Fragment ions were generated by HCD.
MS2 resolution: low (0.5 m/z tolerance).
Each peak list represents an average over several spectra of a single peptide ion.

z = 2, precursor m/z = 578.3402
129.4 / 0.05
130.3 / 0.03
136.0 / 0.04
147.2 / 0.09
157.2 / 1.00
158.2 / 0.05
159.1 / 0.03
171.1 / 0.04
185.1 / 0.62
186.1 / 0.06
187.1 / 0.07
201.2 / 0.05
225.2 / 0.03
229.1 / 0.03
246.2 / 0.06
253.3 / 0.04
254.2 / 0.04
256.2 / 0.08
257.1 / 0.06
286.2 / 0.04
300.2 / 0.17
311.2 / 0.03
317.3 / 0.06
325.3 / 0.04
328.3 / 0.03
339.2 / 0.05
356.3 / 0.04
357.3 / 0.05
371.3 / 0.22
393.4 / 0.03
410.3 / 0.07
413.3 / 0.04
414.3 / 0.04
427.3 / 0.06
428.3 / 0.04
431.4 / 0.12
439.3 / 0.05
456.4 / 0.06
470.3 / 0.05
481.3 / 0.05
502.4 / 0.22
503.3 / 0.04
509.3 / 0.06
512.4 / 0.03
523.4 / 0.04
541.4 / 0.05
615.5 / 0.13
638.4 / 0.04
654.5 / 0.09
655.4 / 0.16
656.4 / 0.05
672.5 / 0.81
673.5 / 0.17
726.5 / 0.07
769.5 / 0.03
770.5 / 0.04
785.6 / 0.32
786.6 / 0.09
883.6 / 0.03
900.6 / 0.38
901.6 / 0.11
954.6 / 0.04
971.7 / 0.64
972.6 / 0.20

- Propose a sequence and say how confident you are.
  ALADLGLANAVK
Posterior probability: 0.99

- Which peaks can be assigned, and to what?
  147.2 -> y(1), 157.2 -> a(2), 185.1 -> b(2), 229.1 -> y(2)-NH3, 246.2 -> y(2), 256.2 -> b(3), 300.2 -> y(3)-NH3, 317.3 -> y(3), 371.3 -> b(4), 393.4 -> y(8)++, 413.3 -> y(4)-H2O, 414.3 -> y(4)-NH3, 431.4 -> y(4), 456.4 -> a(5), 502.4 -> y(5), 503.3 -> y(5) M+1, 523.4 -> b(6)-H2O, 541.4 -> b(6), 615.5 -> y(6), 654.5 -> b(7), 655.4 -> y(7)-NH3, 656.4 -> y(7)-NH3 M+1, 672.5 -> y(7), 673.5 -> y(7) M+1, 785.6 -> y(8), 786.6 -> y(8) M+1, 883.6 -> y(9)-NH3, 900.6 -> y(9), 901.6 -> y(9) M+1, 954.6 -> y(10)-NH3, 971.7 -> y(10), 972.6 -> y(10) M+1